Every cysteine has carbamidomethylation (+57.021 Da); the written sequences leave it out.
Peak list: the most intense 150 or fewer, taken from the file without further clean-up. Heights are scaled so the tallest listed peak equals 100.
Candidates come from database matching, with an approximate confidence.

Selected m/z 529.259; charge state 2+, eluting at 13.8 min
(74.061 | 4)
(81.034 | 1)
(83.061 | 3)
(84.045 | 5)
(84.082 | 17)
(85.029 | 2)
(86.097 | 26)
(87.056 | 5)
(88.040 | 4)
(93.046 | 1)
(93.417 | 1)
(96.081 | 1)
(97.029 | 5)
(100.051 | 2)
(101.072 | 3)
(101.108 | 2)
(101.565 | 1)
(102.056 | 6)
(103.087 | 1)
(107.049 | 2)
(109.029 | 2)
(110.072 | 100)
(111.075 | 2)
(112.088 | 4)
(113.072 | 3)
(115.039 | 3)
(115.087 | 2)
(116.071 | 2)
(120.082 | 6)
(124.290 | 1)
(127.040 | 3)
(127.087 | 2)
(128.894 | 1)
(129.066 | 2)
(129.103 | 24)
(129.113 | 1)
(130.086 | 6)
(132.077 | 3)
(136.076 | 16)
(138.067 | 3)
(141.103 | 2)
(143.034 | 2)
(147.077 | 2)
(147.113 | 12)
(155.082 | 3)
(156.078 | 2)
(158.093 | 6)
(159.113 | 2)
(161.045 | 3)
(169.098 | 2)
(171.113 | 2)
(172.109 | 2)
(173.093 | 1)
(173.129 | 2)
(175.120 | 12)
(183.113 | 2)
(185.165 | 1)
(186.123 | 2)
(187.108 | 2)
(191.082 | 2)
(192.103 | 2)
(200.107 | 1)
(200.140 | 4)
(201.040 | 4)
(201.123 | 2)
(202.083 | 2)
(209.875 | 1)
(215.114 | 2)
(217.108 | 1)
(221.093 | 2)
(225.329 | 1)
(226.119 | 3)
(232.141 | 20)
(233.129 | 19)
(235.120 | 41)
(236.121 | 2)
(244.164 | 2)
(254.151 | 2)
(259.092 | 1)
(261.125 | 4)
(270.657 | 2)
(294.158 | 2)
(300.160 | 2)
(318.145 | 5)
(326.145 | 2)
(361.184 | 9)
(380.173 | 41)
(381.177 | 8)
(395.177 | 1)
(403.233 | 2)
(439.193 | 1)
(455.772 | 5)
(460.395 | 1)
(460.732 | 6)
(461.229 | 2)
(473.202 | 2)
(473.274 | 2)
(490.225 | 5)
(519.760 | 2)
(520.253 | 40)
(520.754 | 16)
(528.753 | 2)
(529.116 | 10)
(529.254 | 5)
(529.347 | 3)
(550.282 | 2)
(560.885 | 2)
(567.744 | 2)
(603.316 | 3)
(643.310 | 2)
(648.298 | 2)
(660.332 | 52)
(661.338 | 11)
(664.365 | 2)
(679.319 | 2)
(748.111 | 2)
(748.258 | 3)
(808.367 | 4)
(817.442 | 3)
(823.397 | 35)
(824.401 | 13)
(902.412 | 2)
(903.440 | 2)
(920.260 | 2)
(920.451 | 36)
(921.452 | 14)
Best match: HPYGIEEGR - 99%
PTMs: none; Elemental formula: C46H68N14O15; Intensity explained: 70%; Bonds covered: 8 of 8; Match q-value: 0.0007; Protein match: Uncharacterized protein (PF3D7_0307700, O97255); Organism: Plasmodium falciparum
Peak identities: y1 +R = 175.120 | y2 +G = 232.141 | y3 +E = 361.184 | y4 +E = 490.225 | y5 +I = 603.316 | y6 +G = 660.332 | y7 +Y = 823.397 | y8 +P = 920.451 | y8++ = 460.732 | b2 +HP = 235.120 | y1-NH3 = 158.093 | y2-NH3 = 215.114 | y4-NH3 = 473.202 | y6-NH3 = 643.310 | b2-H2O = 217.108 | b3-H2O = 380.173 | b5-H2O = 550.282 | b6-H2O = 679.319 | b7-H2O = 808.367 | precursor-H2O++ = 520.253 | GI internal = 171.113 | YG internal = 221.093 | PY-CO internal = 233.129 | EE internal = 259.092 | PY internal = 261.125 | PYG internal = 318.145 | immonium E-H2O = 84.045 | immonium L/I = 86.097 | immonium E = 102.056 | immonium H = 110.072 | immonium R-NH3 = 112.088 | immonium R = 129.113 | immonium Y = 136.076 | immonium H isotope = 111.075 | b2 isotope = 236.121 | b3-H2O isotope = 381.177 | y8++ isotope = 461.229 | precursor-H2O++ isotope = 520.754 | y6 isotope = 661.338 | y7 isotope = 824.401 | y8 isotope = 921.452

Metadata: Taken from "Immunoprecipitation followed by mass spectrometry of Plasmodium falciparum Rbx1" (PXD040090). The sample comes from Plasmodium falciparum 3D7. Conditions of this sample: treatment: Myc-Trap immunoprecipitation; extract: anti-Myc immunoprecipitate eluate. The proteins underwent trypsin digestion. The instrument in this experiment was Q Exactive HF; ions were fragmented by HCD.